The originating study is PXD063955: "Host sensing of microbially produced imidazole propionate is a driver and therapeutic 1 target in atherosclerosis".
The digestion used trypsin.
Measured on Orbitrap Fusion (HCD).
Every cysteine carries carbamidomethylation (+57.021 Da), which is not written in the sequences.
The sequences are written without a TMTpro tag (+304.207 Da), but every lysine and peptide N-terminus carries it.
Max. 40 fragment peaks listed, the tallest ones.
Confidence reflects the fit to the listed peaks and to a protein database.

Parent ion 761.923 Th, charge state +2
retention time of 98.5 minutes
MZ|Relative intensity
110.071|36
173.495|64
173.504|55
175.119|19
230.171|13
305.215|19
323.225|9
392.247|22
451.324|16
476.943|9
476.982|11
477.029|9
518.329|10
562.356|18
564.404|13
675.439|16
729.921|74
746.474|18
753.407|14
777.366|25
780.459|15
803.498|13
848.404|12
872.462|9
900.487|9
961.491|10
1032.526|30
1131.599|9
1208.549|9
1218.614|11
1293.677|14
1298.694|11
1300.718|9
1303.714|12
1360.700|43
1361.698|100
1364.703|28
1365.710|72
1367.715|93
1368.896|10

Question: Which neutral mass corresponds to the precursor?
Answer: The calculation (m/z − 1.00728) × 2 returns 1521.831 Da.

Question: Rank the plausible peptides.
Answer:
1. SVALAGCGQLSR 0.99

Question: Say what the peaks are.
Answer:
ion	m/z
y(10)	1032.53
y(7)	777.37
b(1)	392.25
whole tag	305.22
y(1)	175.12
b(5)	746.47
b(3)	562.36
b(4)	675.44
prec-NH3++	753.41
b(6)	803.50
y(8)	848.40
y(9)	961.49
y(11)	1131.60

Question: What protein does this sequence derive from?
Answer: F-box/LRR-repeat protein 15 (Fbxl15, Q91W61), residues 118 to 129.

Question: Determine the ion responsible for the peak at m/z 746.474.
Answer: The signal at m/z 746.474 corresponds to b(5), namely the first 5 residues (SVALA), charge 1+.